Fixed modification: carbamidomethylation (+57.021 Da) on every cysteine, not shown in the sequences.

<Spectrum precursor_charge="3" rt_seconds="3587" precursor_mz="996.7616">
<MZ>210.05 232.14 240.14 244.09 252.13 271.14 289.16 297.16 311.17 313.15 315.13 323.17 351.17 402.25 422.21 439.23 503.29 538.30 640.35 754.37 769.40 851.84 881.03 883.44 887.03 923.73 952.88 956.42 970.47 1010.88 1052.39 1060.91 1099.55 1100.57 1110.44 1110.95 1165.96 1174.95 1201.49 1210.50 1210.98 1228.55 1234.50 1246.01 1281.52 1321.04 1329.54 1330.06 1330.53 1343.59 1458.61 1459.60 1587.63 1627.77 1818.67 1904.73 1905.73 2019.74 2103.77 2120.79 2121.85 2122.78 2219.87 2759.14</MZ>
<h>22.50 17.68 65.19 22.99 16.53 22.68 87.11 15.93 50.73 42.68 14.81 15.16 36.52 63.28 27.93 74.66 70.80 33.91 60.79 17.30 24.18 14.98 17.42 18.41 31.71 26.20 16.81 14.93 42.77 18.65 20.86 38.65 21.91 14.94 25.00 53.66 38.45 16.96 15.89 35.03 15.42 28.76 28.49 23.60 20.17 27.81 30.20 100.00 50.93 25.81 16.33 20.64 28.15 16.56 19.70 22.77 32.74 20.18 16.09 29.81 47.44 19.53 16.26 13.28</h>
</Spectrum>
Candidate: TTQPAAAQVTDSDDEDDEESNEHTLGGR (prob. 0.99)
Theoretical neutral mass: 2987.2500 Da; Error: +4.3 ppm; Explained intensity: 63%; Bonds covered: 18 of 27; Species: Caenorhabditis elegans; Residues whose order the peaks leave open: T1-Q3, P4-Q8, S12-D13, G27-R28
Annotated peaks:
  232.14 y2
  240.14 internal PAA
  244.09 internal NE
  289.16 y3
  297.16 internal QPA
  311.17 internal PAAA
  313.15 b3-H2O
  402.25 y4
  439.23 internal PAAAQ
  503.29 y5
  538.30 internal PAAAQV
  640.35 y6
  769.40 b8
  851.84 y15^2
  883.44 y8
  952.88 y17^2
  970.47 y9
  1052.39 y19-NH3^2
  1060.91 y19^2
  1110.44 y20^2
  1110.95 y20^2+i
  1165.96 y21-NH3^2
  1201.49 y22-NH3^2
  1228.55 y11
  1234.50 b23-H2O^2
  1321.04 y25-NH3^2
  1329.54 y25^2
  1343.59 y12
  1458.61 y13
  1587.63 y14
  1904.73 y17
  1905.73 y17+i
  2019.74 y18
  2103.77 y19-NH3
  2120.79 y19
  2219.87 b21

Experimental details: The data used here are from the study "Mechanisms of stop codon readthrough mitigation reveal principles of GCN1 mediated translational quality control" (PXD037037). Species listed for the study: Caenorhabditis elegans and Homo sapiens. Digestion was done with trypsin. The instrument was Q Exactive HF, and the fragmentation method was HCD.